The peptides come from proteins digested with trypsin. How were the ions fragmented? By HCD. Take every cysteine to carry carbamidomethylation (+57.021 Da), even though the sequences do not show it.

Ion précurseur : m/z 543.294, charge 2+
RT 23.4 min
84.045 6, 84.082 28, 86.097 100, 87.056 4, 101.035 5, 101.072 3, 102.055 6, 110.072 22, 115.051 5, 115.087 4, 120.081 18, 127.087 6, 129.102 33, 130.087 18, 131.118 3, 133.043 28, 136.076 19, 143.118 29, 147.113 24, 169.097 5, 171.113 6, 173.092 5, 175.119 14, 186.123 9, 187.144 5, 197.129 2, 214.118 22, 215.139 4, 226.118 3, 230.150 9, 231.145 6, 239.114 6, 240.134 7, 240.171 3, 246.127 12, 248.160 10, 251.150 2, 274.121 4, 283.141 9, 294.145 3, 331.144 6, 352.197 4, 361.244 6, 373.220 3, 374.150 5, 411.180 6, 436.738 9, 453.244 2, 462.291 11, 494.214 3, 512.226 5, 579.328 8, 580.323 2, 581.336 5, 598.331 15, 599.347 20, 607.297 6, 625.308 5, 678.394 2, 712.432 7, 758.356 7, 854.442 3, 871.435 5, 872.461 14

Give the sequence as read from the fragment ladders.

Taking the precursor at m/z 543.294 with its charge of 2+, we get a neutral mass of 1084.573 Da.

With water plus a proton (19.018) as the starting point, the y ladder from the C-terminus reads:
y1 147.113: +128.095 = K
y2 248.160: +101.047 = T
y3 361.244: +113.084 = L/I
y4 462.291: +101.047 = T
y5 599.347: +137.056 = H
y6 712.432: +113.085 = L/I
y7 872.461: +160.029 = C(+57.02)
MH+ - last y ion: 213.12 = perhaps G + R, or N + V (order unknown)

The b-ion series, read from the N-terminus, with a start of 1.007 (one proton):
b1 101.035: +100.028 = G with the terminal +43.01
b2 214.118: +113.083 = L/I
b3 374.150: +160.032 = C(+57.02)

It matches [+43.0058]-GICIHTLTK, which is 1084.570 Da by calculation. These steps cannot tell L from I.

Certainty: secure, 99%
Assigned peaks: immonium L/I at 86.10, y1-H2O at 129.10, immonium C(cam) at 133.04, immonium K-NH3 at 84.08, y1 at 147.11, b2 at 214.12, immonium H at 110.07, y5 at 599.35, y1-NH3 at 130.09, y7 at 872.46, IC-CO internal at 246.13, y4 at 462.29, y2 at 248.16, y2-H2O at 230.15, a2 at 186.12, y7++ at 436.74, y6 at 712.43, y3 at 361.24, CIH internal at 411.18, HT internal at 239.11, b3 at 374.15, y5-H2O at 581.34, CIHT internal at 512.23, b1 at 101.04, TL-CO internal at 187.14, TL internal at 215.14, IC internal at 274.12, IHT internal at 352.20, y7-H2O at 854.44, IH internal at 251.15, HTLT internal at 453.24, TL-H2O internal at 197.13